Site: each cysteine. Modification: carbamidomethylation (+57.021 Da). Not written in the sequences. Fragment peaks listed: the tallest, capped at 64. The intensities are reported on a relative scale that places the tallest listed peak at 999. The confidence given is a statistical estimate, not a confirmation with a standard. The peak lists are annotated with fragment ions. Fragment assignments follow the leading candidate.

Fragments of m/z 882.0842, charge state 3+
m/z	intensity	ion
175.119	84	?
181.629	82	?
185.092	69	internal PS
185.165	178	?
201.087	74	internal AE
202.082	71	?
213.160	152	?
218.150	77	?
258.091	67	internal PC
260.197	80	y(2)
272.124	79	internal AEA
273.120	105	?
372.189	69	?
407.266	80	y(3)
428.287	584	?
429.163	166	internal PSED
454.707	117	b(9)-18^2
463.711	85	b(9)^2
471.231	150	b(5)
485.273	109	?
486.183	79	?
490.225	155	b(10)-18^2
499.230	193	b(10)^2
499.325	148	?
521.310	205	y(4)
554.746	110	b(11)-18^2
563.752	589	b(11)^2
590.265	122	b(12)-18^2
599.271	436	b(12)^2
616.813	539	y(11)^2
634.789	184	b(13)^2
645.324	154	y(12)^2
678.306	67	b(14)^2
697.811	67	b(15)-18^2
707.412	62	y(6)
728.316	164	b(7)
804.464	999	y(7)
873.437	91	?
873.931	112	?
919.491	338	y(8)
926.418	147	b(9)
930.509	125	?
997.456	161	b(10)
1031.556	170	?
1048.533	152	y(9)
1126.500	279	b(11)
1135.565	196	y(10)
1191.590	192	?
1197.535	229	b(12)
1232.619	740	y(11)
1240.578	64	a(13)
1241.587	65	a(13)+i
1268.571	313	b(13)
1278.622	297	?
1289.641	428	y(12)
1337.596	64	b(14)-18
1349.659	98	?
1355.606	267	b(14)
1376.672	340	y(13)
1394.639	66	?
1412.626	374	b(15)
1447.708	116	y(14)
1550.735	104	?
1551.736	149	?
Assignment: AGDARPCPTAEAASGPSEDPSVNFLK
Reliability: near certain, 99%
Other candidates: none in contention
Molecular formula: C111H174N32O41S; Monoisotopic mass: 2643.2235 Da; Precursor error: +2.7 ppm; Intensity explained: 75%; Stretches of unproven order: A1-R5, P6-C7, P8-T9, S21-V22, L25-K26

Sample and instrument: Species sampled: Cricetulus griseus. Experimental condition: strain: CHO-K1GS (non-antibody producing); material: cell pellet; medium: CD FortiCHO with 4 mM L-glutamine; treatment: cycloheximide before harvest; dose: 100 µg/ml for 5 min; time: 96 h (exponential phase). Digestion was done with trypsin. Instrument: Orbitrap Eclipse, HCD.